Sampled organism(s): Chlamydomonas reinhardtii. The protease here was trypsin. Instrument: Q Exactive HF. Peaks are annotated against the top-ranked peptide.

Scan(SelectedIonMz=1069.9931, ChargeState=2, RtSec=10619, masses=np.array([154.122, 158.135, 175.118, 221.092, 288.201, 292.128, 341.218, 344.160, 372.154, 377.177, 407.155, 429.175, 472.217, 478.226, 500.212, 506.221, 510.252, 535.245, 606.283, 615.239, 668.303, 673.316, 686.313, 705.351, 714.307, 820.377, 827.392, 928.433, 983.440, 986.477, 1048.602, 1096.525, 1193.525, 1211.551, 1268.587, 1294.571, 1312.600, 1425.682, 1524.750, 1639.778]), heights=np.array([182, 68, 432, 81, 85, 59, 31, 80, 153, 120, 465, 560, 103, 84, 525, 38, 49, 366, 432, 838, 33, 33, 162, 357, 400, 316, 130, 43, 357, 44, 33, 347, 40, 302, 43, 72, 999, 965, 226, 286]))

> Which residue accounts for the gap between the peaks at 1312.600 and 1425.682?
The gap equals 113.082 and corresponds to leucine or isoleucine (L/I), which has a residue mass of 113.084.

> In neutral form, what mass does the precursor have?
The neutral mass is 2137.972 Da, from (m/z − 1.00728) × 2.

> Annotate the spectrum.
1312.600 = y12, 1425.682 = y13, 615.239 = b6, 429.175 = b4, 500.212 = b5, 407.155 = internal YGAD, 606.283 = y6, 175.118 = y1, 714.307 = b7, 535.245 = y5, 983.440 = y9, 705.351 = y7, 1096.525 = y10, 820.377 = y8, 1211.551 = y11, 1639.778 = y15, 1524.750 = y14, 686.313 = a7, 372.154 = b3, 827.392 = b8, 377.177 = y3, 472.217 = a5, 478.226 = y4, 221.092 = internal YG, 344.160 = a3, 292.128 = internal YGA, 928.433 = b9

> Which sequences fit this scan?
[Gln->pyro-Glu]-QPYGADVITDLYDVAGTSDR
Match probability: 99%

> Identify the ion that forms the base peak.
What appears at m/z 1312.600 is y12, namely the last 12 residues (TDLYDVAGTSDR), charge 1+.